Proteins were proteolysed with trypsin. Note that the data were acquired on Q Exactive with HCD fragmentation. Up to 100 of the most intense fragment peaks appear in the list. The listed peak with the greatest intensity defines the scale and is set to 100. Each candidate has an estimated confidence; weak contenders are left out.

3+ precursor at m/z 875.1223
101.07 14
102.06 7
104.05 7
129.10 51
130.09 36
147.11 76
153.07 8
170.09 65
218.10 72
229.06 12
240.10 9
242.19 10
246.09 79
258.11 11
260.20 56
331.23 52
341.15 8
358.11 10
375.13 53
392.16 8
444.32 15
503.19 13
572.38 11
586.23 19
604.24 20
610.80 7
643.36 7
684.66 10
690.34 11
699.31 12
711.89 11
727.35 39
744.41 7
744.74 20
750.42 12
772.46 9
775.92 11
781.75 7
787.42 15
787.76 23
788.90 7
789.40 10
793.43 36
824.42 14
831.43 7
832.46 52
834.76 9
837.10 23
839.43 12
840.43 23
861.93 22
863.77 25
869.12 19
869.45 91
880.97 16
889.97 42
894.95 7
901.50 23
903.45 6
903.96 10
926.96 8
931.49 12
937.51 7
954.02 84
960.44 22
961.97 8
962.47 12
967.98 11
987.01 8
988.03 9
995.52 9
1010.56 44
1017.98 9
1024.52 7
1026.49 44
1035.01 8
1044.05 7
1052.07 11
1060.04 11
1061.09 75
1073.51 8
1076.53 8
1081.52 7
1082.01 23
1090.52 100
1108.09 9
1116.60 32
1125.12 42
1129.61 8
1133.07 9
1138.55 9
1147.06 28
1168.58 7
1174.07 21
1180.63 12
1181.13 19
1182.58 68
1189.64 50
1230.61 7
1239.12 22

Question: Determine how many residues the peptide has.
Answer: It contains 22 residues.

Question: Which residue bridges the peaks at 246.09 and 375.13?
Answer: The peaks are 129.04 apart, matching glutamate (E) with residue mass 129.04.

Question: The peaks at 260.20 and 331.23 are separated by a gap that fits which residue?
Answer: That is a gap of 71.03, so it matches alanine (A) (residue mass 71.04).

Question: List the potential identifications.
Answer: NMEQTIKDLQHRLDEAEQIALK (almost certain, 99%)

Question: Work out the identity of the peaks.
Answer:
1090.52 b18++
869.45 parent-NH3+++
954.02 y16++
246.09 b2
147.11 y1
1061.09 y18++
218.10 a2
1182.58 b20++
260.20 y2
375.13 b3
331.23 y3
832.46 y14++
129.10 y1-H2O
1189.64 y20++
1010.56 y17++
1026.49 b17++
889.97 y15++
1125.12 y19++
130.09 y1-NH3
793.43 y20+++
1116.60 y19-NH3++
1147.06 b19++
837.10 y21+++
1082.01 b18-NH3++
901.50 y8
861.93 b14++
1239.12 b21++
960.44 b8
1174.07 b20-NH3++
604.24 b5
586.23 b5-H2O
1181.13 y20-NH3++
869.12 parent-H2O+++
880.97 y15-H2O++
444.32 y4
101.07 immonium Q
503.19 b4
962.47 b16++ iso1
699.31 b6-H2O
1180.63 y20-H2O++
229.06 b2-NH3
258.11 int. EQ
572.38 y5
775.92 y13++
711.89 y12++
242.19 y2-H2O
358.11 b3-NH3
772.46 y7
1138.55 b19-NH3++
240.10 int. EQ-H2O
1017.98 b17-NH3++
961.97 b16++
1129.61 y10
1230.61 b21-NH3++
104.05 immonium M
102.06 immonium E
1081.52 b18-H2O++
643.36 y11++